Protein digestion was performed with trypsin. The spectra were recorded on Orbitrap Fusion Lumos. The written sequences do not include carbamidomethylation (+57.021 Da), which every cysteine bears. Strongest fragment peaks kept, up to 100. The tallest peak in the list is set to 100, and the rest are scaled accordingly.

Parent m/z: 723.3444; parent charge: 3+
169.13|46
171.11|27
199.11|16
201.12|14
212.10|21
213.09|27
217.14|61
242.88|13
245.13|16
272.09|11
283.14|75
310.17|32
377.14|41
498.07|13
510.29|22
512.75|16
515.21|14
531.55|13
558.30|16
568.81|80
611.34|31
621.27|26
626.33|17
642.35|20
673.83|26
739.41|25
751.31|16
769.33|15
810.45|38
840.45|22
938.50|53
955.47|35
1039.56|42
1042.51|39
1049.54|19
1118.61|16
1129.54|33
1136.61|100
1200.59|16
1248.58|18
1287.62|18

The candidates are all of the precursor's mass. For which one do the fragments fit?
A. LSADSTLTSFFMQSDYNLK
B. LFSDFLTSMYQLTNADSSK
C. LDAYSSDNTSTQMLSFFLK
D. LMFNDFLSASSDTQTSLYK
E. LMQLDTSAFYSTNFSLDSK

D, peptide LMFNDFLSASSDTQTSLYK. Matched b and y ion counts: 1 for A, 1 for B, 0 for C, 11 for D and 1 for E.

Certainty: 0.99
Interpreted peaks:
ion	m/z
a2	217.14
b2	245.13
y2	310.17
internal-FND	377.14
y4	510.29
y9-H2O 2+	512.75
y5	611.34
b5	621.27
b6-NH3	751.31
y7	840.45
y8	955.47
y9	1042.51
y10	1129.54
y11	1200.59
y12	1287.62